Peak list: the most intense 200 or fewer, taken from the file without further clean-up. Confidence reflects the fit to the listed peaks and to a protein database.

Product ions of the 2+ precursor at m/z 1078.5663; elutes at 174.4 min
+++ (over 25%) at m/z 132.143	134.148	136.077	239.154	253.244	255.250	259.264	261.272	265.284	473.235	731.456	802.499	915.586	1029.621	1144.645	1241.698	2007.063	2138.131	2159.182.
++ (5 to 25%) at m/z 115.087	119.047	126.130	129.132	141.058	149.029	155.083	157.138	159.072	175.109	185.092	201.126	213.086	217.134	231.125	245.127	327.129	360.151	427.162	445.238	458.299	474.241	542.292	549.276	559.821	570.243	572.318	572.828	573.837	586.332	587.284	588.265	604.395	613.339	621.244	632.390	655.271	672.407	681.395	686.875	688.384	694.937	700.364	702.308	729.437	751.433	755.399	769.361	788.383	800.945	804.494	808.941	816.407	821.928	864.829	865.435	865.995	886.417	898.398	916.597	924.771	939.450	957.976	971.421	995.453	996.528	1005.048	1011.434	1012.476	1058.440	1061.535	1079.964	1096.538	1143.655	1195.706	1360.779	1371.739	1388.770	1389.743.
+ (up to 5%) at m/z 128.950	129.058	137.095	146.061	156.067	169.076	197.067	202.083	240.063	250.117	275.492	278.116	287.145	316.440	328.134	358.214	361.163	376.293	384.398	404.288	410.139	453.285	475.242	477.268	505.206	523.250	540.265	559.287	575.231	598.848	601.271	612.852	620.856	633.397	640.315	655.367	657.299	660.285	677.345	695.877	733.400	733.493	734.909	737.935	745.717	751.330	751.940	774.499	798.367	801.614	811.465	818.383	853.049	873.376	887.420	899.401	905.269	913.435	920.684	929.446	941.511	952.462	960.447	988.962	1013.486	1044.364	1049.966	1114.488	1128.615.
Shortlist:
- (tmtpro)-VEVVAINDPFIDLNYM, 99%
Modified residues: a TMTpro tag on the N-terminus | Calculated monoisotopic mass: 2155.1196 Da | Precursor error: -0.7 ppm | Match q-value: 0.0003 | Precursor neutral mass: 2155.118 Da | Peptide ends: one end was not made by the enzyme | Order not shown by the fragments: V1-V3, D12-L13, N14-Y15
Identified fragments:
- reporter, 126.130
- reporter, 129.132
- reporter, 132.143
- reporter, 134.148
- Imm-Y, 136.077
- int NDP, 327.129
- int DPF, 360.151
- y3-NH3, 410.139
- y3, 427.162
- int DPFI, 473.235
- int DPFI isotope, 474.241
- int DPFI 2nd isotope, 475.242
- a3, 604.395
- b3, 632.390
- b3 isotope, 633.397
- y5, 655.271
- int PFIDLN, 700.364
- b4, 731.456
- y6-NH3, 751.330
- a5, 774.499
- b5, 802.499
- y7-NH3, 898.398
- y7-NH3 isotope, 899.401
- b6, 915.586
- b6 isotope, 916.597
- y8-NH3, 995.453
- y8, 1012.476
- y8 isotope, 1013.486
- b7, 1029.621
- b8, 1144.645
- b9, 1241.698
- a10, 1360.779
- b10-NH3, 1371.739
- b10, 1388.770
- b15, 2007.063

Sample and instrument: The biological material was derived from Cricetulus griseus. Sample conditions: run type: fraction series; strain: CHO-K1 GS; material: cells; extract: tryptic peptides, high pH reversed-phase fraction; fraction: fraction 2. Digestion was done with trypsin. What were the spectra measured on? timsTOF Pro.